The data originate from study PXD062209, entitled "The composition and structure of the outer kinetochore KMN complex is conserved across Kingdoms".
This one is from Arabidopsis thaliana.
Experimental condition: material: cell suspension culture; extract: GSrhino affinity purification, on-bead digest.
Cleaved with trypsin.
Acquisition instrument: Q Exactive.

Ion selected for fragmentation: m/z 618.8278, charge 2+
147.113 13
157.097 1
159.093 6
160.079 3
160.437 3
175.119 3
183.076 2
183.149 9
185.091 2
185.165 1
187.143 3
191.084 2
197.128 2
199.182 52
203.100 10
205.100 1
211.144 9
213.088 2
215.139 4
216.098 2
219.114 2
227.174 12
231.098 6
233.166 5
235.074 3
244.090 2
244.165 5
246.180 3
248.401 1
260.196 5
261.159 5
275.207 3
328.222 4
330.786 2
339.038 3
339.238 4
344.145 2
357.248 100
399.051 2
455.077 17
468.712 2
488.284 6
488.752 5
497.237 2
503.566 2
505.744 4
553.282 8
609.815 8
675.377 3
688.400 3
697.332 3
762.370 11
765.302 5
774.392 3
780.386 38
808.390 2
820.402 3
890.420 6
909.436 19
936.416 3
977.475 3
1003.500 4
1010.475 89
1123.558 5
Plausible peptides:
  LITEYENQVK [confident, 99%]
Monoisotopic mass: 1235.6398 Da
Share of listed intensity explained: 55%
Bonds covered: 7 of 9
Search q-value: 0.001
Neutral mass: 1235.641 Da
Assignments:
147.11 y1
187.14 internal IT-28
197.13 internal IT-18
199.18 a2
203.10 internal TE-28
213.09 internal TE-18
215.14 internal IT
216.10 internal EN-28
227.17 b2
231.10 internal TE
244.09 internal EN
246.18 y2
328.22 b3
488.28 y4
505.74 y8^2
553.28 y9-18^2
609.82 precursor-18^2
762.37 y6-18
780.39 y6
909.44 y7
1010.48 y8
1123.56 y9